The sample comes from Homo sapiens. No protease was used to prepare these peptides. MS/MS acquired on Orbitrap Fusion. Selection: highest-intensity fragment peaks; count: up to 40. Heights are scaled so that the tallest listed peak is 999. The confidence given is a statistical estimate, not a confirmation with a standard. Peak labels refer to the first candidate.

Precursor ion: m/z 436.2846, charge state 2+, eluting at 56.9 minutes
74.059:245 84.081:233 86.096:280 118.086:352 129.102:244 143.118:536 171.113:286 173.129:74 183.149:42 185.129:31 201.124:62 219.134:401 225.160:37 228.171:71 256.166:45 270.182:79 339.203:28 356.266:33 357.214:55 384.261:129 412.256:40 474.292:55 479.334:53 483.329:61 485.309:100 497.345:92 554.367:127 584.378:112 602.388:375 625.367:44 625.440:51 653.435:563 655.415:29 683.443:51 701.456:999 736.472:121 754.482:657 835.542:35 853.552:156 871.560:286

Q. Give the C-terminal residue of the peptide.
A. Valine, V.

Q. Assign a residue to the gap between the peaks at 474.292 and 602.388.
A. Subtraction gives 128.096, which matches the residue mass of lysine (K) (128.095).

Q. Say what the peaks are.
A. 118.086 (y1 +V); 219.134 (y2 +T); 474.292 (y5 +VGV); 602.388 (y6 +K); 701.456 (y7 +V); 171.113 (b2 +GL); 270.182 (b3 +V); 497.345 (b5 +KV); 554.367 (b6 +G); 653.435 (b7 +V); 754.482 (b8 +T); 201.124 (y2-H2O); 357.214 (y4-H2O); 584.378 (y6-H2O); 683.443 (y7-H2O); 479.334 (b5-H2O); 736.472 (b8-H2O); 143.118 (a2); 625.440 (a7); 871.560 (parent); 228.171 (int. VK); 256.166 (int. VGV); 384.261 (int. VKVG); 84.081 (Imm-K-NH3); 86.096 (Imm-L/I)

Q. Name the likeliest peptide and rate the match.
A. GLVKVGVTV - 99%

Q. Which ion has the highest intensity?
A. The peak at m/z 701.456 belongs to y7, i.e. the last 7 residues (VKVGVTV), charge 1+.

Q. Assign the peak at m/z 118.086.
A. The peak at m/z 118.086 comes from y1, that is, the last residue (V), charge 1+.

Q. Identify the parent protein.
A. Leucine-rich repeat and calponin homology domain-containing protein 2 (LRCH2, Q5VUJ6), residues 740 to 748.